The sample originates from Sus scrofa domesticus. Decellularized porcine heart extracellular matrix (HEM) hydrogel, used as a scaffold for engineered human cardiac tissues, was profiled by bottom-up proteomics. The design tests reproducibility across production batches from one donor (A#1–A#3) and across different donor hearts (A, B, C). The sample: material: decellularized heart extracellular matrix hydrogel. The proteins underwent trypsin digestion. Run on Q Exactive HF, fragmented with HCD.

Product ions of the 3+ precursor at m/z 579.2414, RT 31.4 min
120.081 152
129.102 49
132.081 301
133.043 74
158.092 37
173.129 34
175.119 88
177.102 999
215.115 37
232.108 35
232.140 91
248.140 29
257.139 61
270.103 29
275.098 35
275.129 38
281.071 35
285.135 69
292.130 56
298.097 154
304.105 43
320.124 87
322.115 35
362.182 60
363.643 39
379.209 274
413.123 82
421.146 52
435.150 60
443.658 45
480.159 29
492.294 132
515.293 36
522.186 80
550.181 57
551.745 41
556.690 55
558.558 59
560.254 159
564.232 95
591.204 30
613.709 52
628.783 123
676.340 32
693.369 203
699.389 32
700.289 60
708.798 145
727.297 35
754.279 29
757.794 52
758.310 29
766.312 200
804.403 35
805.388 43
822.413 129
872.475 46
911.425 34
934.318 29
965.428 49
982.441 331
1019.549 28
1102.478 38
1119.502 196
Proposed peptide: (cam)-FDC(cam)HHC(cam)ENSLFGR 90%
Chemical formula: C72H102N24O23S2 | Monoisotopic mass: 1734.6991 Da | Share of listed intensity explained: 73%
Ion assignments:
175.119 y1
232.140 y2
379.209 y3
492.294 y4
693.369 y6
822.413 y7
982.441 y8
1119.502 y9
560.254 y9 2+
628.783 y10 2+
708.798 y11 2+
766.312 y12 2+
320.124 b2
480.159 b3
754.279 b5
158.092 y1-NH3
215.115 y2-NH3
362.182 y3-NH3
676.340 y6-NH3
804.403 y7-H2O
805.388 y7-NH3
1102.478 y9-NH3
551.745 y9-NH3 2+
700.289 y11-NH3 2+
757.794 y12-NH3 2+
613.709 b9-H2O 2+
177.102 a1
292.130 a2
270.103 internal C(cam)H-CO
298.097 internal C(cam)H
413.123 internal DC(cam)H
550.181 internal DC(cam)HH
120.081 imm F
133.043 imm C(cam)